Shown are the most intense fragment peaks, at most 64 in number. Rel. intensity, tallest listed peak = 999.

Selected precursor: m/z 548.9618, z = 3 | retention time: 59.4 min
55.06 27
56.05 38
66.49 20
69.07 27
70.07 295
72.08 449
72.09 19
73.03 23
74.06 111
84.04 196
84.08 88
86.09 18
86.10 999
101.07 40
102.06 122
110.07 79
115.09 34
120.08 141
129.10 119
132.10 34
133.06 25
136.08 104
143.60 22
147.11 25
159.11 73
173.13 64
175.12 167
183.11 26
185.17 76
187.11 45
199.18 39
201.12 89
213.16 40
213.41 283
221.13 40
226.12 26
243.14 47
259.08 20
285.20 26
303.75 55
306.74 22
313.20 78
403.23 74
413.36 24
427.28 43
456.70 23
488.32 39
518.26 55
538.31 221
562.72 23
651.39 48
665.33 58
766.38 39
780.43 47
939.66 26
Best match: RGVPQIEVTFDIDR
Posterior probability: 0.99
Molecular formula: C72H117N21O23; Error: +0.3 ppm; Bond coverage: 9 of 13; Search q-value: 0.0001; Observed mass: 1643.864 Da
Peak identities:
55.06 27 none
56.05 38 none
66.49 20 none
69.07 27 none
70.07 295 imm(P)
72.08 449 imm(V)
72.09 19 none
73.03 23 none
74.06 111 imm(T)
84.04 196 imm(E-H2O)
84.08 88 none
86.09 18 none
86.10 999 imm(L/I)
101.07 40 imm(Q)
102.06 122 imm(E)
110.07 79 none
115.09 34 none
120.08 141 imm(F)
129.10 119 none
132.10 34 none
133.06 25 none
136.08 104 none
143.60 22 none
147.11 25 none
159.11 73 none
173.13 64 int(VT-CO)
175.12 167 y1
183.11 26 int(VT-H2O)
185.17 76 none
187.11 45 none
199.18 39 none
201.12 89 int(VT)
213.16 40 none
213.41 283 none
221.13 40 none
226.12 26 int(PQ)
243.14 47 int(IE)
259.08 20 none
285.20 26 a3
303.75 55 none
306.74 22 none
313.20 78 b3
403.23 74 y3
413.36 24 none
427.28 43 none
456.70 23 none
488.32 39 none
518.26 55 y4
538.31 221 b5
562.72 23 none
651.39 48 b6
665.33 58 y5
766.38 39 y6
780.43 47 b7
939.66 26 none

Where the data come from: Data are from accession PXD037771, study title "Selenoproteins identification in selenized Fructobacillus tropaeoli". Species of origin: Fructobacillus tropaeoli. Sample conditions: strain: CRL 2034; material: cell-free extract; medium: MRSf; time: 24 h growth; extract: size-exclusion chromatography selenium peak fraction, trypsin digest. The proteins underwent trypsin digestion. Instrument: Q Exactive HF; fragmentation: HCD.